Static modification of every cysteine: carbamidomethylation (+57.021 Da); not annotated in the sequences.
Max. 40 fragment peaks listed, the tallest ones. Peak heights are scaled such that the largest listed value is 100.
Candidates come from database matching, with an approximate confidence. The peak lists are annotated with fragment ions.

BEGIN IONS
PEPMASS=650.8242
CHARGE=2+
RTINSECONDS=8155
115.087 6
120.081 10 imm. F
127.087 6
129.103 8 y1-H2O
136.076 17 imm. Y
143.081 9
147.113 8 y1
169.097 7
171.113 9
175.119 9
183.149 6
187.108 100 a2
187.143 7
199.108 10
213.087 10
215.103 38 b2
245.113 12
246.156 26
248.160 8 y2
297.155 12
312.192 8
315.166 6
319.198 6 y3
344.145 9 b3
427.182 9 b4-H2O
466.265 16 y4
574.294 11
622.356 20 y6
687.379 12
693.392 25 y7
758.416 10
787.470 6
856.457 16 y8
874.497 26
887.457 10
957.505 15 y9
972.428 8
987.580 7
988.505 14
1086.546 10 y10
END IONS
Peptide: DVETYAGVFATK [99%]
Mods: none
Chemical formula: C59H89N13O20
Intensity explained: 56%
Cleavages seen: 9 of 11
Precursor neutral mass: 1299.634 Da
Residues whose order the peaks leave open: D1-V2, G7-V8
Likely interfering peptide: AAATISANAATIVK, charge 2, m/z 651.38; its peaks: b2 at 143.081, b4 at 315.166, y8 at 787.470, y9 at 874.497, y10 at 987.580

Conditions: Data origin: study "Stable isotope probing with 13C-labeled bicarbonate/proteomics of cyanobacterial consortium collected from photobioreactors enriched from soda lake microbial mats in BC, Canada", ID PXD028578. Source species: Phormidium sp. OSCR. Sample details: material: cell pellet; treatment: 13C-bicarbonate (2% 13C); setting: stirred photobioreactor, 16:8 h light:dark. Digested with trypsin. Spectra from Q Exactive, fragmentation method HCD.